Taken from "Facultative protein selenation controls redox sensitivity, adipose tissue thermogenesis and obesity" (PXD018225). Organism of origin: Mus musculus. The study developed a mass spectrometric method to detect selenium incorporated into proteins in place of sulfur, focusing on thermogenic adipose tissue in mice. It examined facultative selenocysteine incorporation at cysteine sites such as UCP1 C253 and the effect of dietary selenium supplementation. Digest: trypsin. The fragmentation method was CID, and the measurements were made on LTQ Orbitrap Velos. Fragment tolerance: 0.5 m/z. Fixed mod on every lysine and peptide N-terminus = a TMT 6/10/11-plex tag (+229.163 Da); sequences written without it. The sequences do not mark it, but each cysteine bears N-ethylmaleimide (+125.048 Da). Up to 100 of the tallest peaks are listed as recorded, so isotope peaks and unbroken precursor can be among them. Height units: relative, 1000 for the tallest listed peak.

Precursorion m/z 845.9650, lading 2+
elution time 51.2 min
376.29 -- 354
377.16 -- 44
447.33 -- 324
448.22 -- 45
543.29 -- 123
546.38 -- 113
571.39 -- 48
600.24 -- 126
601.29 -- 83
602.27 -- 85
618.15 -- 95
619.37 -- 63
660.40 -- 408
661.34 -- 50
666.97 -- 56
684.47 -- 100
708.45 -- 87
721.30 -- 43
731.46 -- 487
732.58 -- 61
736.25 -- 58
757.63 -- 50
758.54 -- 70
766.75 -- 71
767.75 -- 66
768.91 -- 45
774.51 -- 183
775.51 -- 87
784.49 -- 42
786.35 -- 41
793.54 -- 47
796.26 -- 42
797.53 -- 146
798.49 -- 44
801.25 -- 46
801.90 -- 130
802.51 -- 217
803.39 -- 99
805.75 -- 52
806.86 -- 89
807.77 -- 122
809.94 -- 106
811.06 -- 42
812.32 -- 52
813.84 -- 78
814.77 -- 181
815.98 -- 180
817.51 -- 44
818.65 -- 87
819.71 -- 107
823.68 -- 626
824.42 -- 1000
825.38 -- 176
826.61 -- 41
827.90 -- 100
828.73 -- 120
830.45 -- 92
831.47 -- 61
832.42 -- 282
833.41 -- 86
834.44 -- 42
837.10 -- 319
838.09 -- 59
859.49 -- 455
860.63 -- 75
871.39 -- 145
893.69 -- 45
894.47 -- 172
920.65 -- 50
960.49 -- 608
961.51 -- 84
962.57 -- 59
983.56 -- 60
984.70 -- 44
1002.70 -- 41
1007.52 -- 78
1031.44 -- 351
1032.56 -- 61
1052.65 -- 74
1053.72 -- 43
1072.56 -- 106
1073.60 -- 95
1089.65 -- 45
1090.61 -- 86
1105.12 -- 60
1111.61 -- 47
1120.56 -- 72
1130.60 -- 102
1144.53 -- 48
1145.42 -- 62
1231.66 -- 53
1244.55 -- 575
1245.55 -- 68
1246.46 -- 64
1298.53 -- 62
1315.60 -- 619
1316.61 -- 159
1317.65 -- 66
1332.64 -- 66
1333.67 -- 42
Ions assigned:
y10+ 960.49
b5+ 802.51
b9+ 1130.60
y5-H2O+ 543.29
b5-H2O+ 784.49
a5+ 774.51
y7+ or b4+ 731.46
y11+ or b8+ 1073.60
precursor-H2O++ 837.10
b5+ isotope 803.39
y10+ isotope 961.51
Matches:
1) MWALATGLGSEGIR | 65%
2) MWLAATGLGSEGIR | 20%
3) something else | 15%